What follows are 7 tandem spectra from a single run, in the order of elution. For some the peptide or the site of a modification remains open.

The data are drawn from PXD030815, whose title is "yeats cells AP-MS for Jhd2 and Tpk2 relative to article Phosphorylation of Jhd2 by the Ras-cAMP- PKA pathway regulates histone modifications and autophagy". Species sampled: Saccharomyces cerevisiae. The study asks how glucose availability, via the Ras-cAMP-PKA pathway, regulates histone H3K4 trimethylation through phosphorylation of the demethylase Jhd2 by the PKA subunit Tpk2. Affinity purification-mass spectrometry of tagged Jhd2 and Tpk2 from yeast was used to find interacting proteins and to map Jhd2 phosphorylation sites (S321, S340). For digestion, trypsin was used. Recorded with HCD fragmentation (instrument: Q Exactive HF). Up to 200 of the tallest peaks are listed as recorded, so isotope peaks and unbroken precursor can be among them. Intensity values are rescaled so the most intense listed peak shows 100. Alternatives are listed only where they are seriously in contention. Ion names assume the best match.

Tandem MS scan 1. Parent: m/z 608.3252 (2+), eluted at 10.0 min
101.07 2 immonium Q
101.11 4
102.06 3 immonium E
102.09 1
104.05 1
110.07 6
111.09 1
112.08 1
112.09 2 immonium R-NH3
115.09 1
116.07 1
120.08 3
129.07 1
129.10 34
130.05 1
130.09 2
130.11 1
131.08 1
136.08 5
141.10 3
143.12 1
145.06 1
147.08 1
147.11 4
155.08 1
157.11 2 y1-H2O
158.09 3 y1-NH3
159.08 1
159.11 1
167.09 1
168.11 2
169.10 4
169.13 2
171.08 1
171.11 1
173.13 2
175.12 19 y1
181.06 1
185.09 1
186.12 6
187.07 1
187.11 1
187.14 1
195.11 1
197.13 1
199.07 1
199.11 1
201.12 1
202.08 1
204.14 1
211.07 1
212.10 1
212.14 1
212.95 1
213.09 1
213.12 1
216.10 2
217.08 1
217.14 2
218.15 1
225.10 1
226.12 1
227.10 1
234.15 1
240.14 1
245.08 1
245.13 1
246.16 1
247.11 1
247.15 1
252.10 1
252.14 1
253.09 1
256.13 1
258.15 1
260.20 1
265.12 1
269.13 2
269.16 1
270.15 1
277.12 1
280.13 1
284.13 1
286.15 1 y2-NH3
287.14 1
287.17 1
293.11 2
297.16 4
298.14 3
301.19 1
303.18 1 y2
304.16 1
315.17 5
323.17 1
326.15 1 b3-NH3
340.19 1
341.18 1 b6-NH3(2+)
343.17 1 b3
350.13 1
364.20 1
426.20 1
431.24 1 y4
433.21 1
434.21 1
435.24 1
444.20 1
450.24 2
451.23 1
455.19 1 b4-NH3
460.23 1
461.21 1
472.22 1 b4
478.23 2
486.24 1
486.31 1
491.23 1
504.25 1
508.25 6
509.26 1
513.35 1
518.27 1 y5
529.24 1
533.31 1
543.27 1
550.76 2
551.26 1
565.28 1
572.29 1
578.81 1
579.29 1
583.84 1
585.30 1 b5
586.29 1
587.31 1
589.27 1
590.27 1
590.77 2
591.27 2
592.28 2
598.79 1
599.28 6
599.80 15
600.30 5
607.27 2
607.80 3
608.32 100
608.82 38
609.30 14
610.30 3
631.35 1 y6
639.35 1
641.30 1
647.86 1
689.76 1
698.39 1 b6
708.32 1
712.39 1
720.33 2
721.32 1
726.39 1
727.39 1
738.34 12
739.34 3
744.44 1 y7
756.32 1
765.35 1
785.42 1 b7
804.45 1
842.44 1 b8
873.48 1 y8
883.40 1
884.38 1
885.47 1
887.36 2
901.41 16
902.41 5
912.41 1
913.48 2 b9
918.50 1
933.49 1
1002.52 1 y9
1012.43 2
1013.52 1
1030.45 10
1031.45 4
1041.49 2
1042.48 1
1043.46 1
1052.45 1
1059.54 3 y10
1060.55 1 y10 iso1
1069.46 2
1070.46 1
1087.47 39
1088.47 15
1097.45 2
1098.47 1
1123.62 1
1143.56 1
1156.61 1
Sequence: RGEEILSGAQR
Confidence in the match: good
Modifications: none | Matched intensity: 9% | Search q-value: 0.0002 | Taxon: Saccharomyces cerevisiae | Observed mass: 1214.636 Da

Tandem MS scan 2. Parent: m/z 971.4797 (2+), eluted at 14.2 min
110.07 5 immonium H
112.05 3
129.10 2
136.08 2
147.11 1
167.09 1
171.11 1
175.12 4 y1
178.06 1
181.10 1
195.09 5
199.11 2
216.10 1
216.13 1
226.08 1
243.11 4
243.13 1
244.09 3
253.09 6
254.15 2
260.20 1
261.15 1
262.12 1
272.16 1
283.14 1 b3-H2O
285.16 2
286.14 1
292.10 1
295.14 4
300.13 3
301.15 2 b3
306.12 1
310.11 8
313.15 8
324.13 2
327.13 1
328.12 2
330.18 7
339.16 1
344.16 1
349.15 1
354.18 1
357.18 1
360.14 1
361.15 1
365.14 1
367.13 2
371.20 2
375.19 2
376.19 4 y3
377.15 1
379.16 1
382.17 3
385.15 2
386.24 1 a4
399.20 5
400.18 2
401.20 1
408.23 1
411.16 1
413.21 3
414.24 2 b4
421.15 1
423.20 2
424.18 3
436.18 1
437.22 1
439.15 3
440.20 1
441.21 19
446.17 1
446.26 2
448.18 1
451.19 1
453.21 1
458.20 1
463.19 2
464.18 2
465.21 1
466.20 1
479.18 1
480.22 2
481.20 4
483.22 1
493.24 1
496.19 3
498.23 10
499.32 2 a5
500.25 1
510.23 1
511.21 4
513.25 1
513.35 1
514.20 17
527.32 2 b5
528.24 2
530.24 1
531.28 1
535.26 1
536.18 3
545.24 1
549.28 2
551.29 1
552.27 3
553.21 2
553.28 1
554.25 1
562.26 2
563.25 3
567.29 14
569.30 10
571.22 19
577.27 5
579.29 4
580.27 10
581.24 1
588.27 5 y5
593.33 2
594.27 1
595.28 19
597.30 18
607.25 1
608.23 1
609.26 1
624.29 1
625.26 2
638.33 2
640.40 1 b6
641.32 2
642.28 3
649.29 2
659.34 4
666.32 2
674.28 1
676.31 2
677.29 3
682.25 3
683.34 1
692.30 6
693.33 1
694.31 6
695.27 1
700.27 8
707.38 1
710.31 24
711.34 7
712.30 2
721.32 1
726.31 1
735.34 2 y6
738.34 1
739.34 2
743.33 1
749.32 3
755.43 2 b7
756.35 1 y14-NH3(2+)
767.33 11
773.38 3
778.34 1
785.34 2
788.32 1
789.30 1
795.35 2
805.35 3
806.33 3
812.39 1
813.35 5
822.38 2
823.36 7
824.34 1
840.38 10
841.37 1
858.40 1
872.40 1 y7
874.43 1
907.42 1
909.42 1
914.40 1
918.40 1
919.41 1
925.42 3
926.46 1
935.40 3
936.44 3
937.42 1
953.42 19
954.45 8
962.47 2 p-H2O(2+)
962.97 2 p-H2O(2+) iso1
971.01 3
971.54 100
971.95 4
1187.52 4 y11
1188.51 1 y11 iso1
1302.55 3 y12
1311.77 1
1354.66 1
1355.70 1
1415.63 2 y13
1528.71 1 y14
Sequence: KGDIIIDGGNSHFPDSNR
Confidence in the match: fair
Observed mass: 1940.945 Da

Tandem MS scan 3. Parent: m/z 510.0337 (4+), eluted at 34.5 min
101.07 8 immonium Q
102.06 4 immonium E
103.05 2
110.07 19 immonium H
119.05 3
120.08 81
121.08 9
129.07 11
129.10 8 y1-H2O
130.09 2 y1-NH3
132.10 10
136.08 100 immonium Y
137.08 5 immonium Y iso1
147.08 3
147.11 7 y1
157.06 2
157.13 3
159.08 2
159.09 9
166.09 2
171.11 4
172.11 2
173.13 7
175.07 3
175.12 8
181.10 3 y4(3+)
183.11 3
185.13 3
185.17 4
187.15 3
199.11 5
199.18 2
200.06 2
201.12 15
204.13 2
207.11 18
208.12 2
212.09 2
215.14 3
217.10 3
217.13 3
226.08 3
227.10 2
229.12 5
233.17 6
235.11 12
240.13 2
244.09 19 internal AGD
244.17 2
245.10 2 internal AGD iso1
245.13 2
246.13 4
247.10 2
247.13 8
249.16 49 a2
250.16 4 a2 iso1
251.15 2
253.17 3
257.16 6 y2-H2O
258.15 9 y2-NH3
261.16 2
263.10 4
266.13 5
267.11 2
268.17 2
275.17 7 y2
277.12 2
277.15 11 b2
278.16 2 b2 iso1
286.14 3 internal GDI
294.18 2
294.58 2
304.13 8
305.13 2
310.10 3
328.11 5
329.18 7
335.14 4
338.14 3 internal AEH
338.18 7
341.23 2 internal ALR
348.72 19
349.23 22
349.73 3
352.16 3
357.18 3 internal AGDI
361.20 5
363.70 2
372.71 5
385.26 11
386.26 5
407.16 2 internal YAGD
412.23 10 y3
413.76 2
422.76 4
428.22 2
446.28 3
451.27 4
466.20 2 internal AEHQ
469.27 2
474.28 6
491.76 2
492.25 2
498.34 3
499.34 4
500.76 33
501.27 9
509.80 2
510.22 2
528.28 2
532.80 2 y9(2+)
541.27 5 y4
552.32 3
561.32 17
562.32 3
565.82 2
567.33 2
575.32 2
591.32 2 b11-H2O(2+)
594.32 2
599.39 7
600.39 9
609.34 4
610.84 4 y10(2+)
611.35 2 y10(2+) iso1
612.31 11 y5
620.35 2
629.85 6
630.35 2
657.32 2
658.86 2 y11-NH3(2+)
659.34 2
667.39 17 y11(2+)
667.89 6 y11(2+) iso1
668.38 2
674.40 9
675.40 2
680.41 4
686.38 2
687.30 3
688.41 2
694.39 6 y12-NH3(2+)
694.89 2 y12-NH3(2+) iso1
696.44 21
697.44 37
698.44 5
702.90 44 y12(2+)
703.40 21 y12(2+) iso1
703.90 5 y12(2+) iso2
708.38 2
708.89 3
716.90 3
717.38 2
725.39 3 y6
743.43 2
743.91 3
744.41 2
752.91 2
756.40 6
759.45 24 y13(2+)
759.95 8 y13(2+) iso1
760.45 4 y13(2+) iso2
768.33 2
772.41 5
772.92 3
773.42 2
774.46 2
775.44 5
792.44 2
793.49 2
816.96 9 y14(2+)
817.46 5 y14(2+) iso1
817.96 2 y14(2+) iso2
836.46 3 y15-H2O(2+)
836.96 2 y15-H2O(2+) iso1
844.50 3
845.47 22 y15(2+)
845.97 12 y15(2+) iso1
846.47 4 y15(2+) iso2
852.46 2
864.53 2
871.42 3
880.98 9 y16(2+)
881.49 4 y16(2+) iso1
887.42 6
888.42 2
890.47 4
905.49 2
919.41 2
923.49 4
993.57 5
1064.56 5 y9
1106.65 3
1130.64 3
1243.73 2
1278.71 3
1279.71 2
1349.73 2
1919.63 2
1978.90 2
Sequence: LYAGDIALRPEILAEHQK
Confidence in the match: firm
Modifications: none | Matched intensity: 42% | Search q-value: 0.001 | Taxon: Saccharomyces cerevisiae | Observed mass: 2036.106 Da

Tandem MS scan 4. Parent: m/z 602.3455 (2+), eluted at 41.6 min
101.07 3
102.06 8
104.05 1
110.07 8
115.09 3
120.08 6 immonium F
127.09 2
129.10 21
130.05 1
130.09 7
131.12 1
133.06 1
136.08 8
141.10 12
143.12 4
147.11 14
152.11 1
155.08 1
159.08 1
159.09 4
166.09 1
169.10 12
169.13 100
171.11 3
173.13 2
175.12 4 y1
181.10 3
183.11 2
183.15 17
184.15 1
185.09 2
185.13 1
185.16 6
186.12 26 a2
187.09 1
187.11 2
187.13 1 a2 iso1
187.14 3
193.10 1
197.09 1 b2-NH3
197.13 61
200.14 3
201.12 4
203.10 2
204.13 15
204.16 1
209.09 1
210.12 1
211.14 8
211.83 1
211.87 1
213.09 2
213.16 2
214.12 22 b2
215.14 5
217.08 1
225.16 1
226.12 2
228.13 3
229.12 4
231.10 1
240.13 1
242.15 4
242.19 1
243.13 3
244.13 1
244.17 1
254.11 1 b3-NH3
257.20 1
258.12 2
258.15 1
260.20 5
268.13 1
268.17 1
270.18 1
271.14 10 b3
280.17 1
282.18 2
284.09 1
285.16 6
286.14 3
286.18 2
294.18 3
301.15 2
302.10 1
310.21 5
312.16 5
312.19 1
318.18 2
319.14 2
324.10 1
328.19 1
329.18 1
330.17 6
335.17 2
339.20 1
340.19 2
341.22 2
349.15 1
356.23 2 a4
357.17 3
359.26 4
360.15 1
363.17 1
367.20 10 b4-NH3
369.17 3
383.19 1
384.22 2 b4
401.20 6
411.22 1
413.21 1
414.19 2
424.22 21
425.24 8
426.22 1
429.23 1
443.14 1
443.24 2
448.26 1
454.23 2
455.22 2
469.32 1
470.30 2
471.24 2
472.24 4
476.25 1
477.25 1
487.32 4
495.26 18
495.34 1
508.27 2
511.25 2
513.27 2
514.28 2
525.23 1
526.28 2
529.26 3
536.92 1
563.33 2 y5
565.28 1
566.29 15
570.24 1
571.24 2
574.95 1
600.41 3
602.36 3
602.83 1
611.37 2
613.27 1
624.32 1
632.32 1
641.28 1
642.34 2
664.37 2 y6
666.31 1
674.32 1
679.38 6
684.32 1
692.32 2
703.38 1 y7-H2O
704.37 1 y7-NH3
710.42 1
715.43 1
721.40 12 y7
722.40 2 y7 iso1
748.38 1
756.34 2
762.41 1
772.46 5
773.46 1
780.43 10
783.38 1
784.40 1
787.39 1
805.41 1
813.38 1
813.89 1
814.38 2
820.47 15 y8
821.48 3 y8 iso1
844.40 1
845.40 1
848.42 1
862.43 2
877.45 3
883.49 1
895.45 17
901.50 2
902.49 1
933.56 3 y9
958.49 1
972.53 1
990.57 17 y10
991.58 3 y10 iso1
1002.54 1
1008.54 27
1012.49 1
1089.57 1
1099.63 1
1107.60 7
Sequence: NVGIVGTGIFAR
Confidence in the match: firm
Modifications: none | Matched intensity: 17% | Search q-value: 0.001 | Taxon: Saccharomyces cerevisiae | Observed mass: 1202.676 Da

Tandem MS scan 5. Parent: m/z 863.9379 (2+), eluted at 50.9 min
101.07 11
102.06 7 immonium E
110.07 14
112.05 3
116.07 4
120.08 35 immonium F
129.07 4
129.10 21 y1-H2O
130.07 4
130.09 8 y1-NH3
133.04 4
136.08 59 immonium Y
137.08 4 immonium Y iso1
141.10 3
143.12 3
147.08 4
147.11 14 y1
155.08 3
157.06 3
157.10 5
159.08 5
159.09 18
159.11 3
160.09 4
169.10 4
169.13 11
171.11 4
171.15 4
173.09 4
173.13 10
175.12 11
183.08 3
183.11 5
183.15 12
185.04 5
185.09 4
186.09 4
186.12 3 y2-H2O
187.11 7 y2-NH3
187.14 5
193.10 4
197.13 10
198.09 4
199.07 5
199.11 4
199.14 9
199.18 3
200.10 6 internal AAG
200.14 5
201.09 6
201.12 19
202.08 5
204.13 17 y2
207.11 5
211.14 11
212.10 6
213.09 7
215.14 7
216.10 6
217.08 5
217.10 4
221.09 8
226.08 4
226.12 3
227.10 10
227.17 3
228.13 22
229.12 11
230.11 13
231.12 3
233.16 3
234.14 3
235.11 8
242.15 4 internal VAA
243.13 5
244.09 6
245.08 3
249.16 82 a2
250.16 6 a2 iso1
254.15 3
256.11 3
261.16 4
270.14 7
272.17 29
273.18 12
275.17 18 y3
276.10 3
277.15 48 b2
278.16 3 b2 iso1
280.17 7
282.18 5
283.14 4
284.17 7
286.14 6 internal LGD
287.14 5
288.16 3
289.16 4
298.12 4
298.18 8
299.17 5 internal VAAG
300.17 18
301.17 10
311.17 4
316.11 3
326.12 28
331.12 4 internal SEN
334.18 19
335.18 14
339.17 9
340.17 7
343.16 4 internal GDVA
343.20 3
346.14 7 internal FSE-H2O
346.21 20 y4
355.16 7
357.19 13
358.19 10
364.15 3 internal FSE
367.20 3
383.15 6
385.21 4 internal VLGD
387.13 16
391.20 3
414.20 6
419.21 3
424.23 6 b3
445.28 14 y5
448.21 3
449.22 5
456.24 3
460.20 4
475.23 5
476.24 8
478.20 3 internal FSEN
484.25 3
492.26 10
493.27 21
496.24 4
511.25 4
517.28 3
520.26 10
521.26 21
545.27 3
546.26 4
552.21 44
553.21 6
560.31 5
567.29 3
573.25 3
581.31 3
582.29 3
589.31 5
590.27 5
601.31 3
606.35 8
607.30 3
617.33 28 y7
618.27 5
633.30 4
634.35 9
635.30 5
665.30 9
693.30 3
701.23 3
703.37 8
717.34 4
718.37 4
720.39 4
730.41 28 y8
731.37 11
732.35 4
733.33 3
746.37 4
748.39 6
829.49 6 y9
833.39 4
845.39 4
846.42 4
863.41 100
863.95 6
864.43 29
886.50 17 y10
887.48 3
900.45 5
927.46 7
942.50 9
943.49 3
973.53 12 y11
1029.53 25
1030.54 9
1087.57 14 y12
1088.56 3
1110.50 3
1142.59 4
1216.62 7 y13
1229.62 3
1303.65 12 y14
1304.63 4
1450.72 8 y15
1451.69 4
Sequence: YIFSENSGVLGDVAAGK
Confidence in the match: firm
Modifications: none | Matched intensity: 31% | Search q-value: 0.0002 | Observed mass: 1725.861 Da

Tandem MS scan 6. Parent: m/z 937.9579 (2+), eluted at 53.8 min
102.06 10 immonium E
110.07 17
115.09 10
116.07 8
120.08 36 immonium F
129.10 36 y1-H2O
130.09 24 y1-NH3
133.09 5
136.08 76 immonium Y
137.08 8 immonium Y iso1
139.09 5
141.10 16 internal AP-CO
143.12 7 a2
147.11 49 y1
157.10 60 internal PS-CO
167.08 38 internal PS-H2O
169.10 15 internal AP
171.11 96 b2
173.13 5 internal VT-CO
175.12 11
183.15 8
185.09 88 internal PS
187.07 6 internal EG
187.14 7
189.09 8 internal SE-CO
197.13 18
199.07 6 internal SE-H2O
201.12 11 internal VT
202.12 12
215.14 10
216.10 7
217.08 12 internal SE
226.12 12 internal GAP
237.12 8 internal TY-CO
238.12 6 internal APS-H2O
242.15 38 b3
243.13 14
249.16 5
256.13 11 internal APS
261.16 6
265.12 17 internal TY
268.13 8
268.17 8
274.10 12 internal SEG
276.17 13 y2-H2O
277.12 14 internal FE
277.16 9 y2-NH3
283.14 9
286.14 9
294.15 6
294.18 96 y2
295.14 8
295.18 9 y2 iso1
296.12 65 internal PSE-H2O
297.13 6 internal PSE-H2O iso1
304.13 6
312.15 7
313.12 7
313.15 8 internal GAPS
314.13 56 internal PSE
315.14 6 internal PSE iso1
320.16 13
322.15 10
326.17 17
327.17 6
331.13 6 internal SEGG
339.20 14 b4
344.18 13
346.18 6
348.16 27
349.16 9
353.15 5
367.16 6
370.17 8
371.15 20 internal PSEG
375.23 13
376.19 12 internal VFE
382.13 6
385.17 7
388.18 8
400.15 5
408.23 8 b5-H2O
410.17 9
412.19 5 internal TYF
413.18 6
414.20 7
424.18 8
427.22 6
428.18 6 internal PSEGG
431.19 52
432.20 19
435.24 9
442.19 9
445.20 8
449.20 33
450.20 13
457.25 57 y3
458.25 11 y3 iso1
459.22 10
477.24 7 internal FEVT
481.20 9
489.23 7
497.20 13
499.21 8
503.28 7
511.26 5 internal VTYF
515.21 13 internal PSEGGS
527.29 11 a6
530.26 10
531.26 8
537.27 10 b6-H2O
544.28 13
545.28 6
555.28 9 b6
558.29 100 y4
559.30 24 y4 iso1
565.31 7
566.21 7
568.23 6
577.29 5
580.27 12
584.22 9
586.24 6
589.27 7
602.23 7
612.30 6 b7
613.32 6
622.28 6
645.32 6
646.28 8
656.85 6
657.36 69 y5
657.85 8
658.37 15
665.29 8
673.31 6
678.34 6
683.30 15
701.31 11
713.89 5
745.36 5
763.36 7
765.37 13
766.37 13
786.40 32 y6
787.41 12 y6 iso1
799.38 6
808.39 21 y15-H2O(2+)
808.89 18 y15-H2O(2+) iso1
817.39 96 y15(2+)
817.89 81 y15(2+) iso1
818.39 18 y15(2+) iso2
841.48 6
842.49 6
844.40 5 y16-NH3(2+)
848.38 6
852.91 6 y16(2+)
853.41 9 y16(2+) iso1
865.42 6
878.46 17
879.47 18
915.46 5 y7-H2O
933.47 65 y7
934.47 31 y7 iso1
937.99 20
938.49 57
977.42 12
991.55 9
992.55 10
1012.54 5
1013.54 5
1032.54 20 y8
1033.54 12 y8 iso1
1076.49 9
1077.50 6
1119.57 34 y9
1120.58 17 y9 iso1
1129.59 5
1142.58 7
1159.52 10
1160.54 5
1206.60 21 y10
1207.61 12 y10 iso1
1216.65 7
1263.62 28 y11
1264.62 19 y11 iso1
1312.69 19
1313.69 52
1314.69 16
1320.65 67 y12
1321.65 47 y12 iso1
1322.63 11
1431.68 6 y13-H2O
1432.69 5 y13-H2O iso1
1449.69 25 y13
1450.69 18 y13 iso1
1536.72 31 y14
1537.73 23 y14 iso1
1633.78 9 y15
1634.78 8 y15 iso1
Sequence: LGAPSEGGSSVFEVTYFK
Confidence in the match: firm
Modifications: none | Matched intensity: 65% | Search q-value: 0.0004 | Taxon: Saccharomyces cerevisiae | Observed mass: 1873.901 Da

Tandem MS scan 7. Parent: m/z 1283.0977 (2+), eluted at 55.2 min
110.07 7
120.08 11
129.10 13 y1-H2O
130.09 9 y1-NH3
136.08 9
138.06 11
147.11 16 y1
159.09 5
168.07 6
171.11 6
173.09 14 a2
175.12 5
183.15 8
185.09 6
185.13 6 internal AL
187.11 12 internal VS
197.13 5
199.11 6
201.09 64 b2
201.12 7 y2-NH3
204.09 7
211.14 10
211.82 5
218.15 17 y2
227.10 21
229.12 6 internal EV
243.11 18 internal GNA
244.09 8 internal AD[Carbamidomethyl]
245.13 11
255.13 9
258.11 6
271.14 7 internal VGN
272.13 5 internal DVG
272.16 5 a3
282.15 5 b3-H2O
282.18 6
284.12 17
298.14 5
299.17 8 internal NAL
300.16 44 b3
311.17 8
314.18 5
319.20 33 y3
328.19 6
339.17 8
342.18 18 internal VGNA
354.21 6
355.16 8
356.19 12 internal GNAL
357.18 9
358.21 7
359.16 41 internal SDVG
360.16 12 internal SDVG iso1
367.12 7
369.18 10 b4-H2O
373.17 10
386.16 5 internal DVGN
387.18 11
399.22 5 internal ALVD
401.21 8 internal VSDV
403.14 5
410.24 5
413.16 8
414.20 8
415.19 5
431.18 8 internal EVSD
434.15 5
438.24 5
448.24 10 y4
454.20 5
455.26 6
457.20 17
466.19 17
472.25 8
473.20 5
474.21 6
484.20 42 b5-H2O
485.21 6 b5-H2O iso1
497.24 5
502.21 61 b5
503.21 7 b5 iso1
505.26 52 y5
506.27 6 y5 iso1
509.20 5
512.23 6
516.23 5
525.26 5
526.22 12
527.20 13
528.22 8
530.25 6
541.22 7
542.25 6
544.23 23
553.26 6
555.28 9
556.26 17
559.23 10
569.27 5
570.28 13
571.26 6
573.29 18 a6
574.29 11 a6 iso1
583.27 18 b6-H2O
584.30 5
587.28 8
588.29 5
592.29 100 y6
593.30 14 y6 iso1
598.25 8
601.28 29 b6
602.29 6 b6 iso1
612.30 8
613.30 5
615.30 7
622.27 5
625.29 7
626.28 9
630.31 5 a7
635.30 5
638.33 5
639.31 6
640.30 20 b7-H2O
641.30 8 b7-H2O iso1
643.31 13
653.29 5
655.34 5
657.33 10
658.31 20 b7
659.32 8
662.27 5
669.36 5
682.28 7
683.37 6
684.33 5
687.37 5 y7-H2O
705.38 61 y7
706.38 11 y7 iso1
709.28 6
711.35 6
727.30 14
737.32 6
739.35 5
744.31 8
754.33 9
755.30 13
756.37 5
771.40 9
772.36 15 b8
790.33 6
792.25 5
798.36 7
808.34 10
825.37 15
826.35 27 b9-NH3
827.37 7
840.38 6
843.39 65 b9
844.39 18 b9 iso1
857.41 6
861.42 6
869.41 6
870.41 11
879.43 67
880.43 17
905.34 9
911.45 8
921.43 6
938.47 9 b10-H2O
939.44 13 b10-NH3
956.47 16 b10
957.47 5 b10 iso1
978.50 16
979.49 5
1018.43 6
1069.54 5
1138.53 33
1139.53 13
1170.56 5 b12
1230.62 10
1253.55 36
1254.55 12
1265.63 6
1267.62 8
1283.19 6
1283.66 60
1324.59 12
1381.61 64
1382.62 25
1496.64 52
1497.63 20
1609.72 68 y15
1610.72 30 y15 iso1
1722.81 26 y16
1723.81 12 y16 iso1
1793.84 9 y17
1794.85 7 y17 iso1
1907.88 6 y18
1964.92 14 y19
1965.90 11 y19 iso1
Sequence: AEVSDVGNALVDGAD[Carbamidomethyl]C[Carbamidomethyl]VMLSGETAK
Confidence in the match: fair
Observed mass: 2564.181 Da